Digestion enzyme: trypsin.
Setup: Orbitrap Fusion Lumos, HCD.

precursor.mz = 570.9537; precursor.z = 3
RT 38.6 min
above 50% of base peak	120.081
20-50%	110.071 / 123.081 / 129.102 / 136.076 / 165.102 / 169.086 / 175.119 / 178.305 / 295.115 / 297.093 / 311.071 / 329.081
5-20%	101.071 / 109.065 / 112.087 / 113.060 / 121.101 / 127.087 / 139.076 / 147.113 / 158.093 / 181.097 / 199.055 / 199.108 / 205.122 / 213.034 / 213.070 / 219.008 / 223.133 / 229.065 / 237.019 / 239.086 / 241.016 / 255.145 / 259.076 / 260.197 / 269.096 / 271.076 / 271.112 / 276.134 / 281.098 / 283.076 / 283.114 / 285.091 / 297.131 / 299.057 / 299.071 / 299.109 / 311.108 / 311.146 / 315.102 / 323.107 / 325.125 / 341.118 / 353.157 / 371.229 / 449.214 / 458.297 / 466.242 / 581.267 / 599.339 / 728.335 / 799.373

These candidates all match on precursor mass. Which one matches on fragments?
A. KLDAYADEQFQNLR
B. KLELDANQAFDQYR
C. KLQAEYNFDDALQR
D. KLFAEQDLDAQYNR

Option B: KLELDANQAFDQYR.

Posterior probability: 0.99
Fragment assignments:
- imm. Q, 101.071
- imm. R-NH3, 112.087
- imm. F, 120.081
- imm. Y, 136.076
- y1-NH3, 158.093
- y1, 175.119
- b3, 371.229
- y3-NH3, 449.214
- y3, 466.242
- y4, 581.267
- b5, 599.339
- y5, 728.335
- y6, 799.373